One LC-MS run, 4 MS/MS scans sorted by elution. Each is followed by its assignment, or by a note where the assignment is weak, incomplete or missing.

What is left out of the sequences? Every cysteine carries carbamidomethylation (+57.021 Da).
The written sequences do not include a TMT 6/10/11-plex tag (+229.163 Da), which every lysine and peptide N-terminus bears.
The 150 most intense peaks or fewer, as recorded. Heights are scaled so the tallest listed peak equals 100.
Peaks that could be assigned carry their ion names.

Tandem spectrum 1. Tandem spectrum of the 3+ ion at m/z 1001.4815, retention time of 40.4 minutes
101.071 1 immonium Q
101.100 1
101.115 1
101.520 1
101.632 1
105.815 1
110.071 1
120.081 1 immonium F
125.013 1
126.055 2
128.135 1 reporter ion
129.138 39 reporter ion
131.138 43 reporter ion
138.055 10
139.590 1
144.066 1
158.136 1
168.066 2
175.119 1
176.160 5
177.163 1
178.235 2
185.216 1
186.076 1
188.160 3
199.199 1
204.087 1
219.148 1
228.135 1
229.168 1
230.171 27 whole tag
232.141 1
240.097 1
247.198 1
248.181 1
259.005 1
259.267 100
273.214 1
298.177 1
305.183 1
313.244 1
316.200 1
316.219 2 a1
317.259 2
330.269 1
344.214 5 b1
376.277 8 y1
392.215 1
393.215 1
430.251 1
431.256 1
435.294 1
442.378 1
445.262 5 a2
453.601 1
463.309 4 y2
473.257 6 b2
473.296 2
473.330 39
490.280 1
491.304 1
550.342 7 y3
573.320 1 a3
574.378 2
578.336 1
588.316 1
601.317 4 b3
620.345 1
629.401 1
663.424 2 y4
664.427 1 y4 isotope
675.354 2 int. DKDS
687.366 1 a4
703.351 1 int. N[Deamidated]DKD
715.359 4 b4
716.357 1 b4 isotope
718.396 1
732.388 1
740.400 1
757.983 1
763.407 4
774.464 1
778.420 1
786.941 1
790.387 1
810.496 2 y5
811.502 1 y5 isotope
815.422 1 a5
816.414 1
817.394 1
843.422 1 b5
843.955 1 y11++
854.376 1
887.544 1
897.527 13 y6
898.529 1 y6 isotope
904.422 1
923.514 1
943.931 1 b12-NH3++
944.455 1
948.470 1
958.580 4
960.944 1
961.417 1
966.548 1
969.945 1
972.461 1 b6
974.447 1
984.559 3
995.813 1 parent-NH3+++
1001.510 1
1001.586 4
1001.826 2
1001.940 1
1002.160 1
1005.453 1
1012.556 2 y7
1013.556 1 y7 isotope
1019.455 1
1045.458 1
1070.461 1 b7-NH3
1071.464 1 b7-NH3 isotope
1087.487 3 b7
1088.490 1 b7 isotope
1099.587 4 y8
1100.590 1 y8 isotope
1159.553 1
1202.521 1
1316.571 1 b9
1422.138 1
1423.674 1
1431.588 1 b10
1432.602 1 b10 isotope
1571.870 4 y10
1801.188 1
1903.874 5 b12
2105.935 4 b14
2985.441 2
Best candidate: NEQNQEDNN[Deamidated]DKDSN[Deamidated]SFISSK
Conf.: toss-up, 55%
Next best: NEQNQEDN[Deamidated]NDKDSN[Deamidated]SFISSK [toss-up, 45%]
The doubt is over which residue is modified.
Protein match: Spore coat protein B (cotB, P07789)
Observed mass: 3001.423 Da

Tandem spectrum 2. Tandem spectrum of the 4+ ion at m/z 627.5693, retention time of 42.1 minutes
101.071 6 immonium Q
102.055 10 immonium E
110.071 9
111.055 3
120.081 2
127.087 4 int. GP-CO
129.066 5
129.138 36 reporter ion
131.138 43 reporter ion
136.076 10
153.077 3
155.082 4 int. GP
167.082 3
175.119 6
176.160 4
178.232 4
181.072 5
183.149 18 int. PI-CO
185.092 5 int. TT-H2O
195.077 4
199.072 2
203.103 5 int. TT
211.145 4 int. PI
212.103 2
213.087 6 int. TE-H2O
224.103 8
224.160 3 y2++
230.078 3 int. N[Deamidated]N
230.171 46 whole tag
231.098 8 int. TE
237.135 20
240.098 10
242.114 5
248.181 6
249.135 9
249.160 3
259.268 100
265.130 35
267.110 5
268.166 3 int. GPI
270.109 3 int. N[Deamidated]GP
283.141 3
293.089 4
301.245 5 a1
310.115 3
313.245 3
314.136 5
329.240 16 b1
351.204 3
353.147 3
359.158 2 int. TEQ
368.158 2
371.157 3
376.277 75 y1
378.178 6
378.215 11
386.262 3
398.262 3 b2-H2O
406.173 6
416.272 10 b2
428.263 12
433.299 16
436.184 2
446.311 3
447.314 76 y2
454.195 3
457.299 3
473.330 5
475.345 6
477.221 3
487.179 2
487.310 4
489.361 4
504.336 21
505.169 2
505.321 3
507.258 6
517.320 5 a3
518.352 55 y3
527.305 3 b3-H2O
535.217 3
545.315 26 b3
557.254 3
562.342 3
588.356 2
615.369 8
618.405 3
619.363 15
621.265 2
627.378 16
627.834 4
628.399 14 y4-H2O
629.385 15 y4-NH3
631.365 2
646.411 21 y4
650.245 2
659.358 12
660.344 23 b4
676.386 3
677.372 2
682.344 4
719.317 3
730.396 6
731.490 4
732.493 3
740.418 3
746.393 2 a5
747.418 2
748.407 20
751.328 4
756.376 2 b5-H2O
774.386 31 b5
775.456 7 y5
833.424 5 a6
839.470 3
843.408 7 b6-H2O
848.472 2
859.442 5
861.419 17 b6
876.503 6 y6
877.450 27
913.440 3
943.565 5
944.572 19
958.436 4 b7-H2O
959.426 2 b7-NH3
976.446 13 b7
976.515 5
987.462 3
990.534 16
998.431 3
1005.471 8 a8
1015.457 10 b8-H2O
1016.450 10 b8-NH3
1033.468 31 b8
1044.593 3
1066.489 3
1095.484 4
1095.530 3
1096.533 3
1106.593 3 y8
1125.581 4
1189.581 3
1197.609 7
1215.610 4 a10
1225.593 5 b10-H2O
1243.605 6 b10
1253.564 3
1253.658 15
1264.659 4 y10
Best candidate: VSEN[Deamidated]NSN[Deamidated]GPIGTTETEQAAK
Conf.: toss-up, 60%
Next best: VSENN[Deamidated]SN[Deamidated]GPIGTTETEQAAK [toss-up, 40%]
The doubt is over which residue is modified.
Protein match: Catalase X (katX, P94377)
Observed mass: 2506.248 Da

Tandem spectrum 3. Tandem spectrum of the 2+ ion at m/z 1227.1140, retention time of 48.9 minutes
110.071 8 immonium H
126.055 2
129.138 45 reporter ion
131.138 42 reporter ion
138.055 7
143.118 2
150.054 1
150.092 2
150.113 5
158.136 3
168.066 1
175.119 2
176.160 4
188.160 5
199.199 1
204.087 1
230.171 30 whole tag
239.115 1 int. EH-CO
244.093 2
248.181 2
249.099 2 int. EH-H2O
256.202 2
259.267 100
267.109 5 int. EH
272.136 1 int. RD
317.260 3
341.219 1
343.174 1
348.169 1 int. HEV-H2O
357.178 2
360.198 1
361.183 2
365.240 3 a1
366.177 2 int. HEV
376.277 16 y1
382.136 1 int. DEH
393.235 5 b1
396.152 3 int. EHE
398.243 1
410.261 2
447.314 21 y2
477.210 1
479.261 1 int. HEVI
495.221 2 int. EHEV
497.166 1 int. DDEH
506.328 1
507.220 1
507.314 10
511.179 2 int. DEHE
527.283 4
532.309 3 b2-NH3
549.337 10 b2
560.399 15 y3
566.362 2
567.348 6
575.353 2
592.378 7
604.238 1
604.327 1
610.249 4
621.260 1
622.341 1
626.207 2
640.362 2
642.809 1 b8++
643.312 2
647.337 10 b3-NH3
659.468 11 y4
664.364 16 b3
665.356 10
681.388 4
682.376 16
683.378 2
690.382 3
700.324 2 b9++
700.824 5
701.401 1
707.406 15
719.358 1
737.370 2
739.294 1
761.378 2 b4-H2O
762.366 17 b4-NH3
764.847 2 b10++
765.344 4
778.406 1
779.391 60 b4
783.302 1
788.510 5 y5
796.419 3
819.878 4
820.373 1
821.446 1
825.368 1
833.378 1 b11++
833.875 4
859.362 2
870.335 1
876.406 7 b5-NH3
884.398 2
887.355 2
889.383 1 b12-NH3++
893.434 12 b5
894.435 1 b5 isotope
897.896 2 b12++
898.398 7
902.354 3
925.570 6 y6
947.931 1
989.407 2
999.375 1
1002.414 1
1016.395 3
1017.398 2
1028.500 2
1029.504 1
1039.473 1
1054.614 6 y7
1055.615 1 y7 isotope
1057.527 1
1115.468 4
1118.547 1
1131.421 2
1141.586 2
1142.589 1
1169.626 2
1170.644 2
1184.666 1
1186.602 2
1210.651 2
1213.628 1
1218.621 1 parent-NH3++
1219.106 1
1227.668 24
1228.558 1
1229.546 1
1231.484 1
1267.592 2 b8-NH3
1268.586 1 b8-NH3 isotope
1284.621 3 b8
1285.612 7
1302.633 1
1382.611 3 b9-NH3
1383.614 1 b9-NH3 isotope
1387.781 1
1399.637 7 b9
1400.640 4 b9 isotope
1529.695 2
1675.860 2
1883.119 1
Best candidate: YRDN[Deamidated]NYLDDEHEVIAK
Conf.: toss-up, 60%
Next best: YRDNN[Deamidated]YLDDEHEVIAK [toss-up, 40%]
The doubt is over which residue is modified.
Protein match: Spore coat protein E (cotE, P14016)
Observed mass: 2452.213 Da

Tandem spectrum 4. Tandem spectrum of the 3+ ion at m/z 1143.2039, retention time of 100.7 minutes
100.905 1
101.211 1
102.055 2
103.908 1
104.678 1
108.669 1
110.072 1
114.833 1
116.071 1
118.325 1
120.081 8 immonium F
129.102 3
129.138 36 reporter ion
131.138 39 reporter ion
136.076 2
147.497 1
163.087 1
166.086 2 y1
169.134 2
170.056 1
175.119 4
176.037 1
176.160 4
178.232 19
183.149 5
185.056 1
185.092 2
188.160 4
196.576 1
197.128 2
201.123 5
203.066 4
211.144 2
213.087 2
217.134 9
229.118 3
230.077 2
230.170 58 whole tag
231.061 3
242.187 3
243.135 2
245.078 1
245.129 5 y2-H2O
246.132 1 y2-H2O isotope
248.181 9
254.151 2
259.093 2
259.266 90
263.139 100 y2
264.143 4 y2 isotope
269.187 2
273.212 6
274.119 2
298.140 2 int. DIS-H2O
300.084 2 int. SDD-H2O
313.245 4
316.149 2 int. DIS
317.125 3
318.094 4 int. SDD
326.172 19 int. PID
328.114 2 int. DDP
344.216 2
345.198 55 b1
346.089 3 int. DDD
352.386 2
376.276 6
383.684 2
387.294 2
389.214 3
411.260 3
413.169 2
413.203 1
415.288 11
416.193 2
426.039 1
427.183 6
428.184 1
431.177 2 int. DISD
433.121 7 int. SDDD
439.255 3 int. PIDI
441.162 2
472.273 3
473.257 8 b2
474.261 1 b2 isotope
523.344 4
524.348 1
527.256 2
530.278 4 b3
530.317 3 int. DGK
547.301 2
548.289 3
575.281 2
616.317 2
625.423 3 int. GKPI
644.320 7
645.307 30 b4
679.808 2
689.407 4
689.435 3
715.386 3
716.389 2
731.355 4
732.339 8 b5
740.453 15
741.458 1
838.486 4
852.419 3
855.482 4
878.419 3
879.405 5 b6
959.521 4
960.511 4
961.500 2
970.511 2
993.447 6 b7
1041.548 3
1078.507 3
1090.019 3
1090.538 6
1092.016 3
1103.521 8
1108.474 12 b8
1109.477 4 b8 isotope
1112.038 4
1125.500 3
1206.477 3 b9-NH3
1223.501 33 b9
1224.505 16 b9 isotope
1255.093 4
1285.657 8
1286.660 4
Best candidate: N[Deamidated]QGN[Deamidated]SFNDDPFANDGKPIDISDDDLPF
Conf.: likely, 75%
Next best: N[Deamidated]QGNSFN[Deamidated]DDPFANDGKPIDISDDDLPF [long shot, 10%]; anything else [long shot, 15%]
The doubt is over which residue is modified.
Protein match: Single-stranded DNA-binding protein A (ssbA, P37455)
Observed mass: 3426.590 Da

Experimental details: Sample: Bacillus subtilis PY79. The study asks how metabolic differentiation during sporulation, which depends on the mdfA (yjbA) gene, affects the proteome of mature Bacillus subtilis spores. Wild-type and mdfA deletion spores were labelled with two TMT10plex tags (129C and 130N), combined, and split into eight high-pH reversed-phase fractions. Sample details: strain: PY79; material: mature spores; extract: high pH reversed-phase peptide fraction; fraction: 1. The proteins underwent trypsin digestion. Spectra were acquired on Orbitrap Fusion.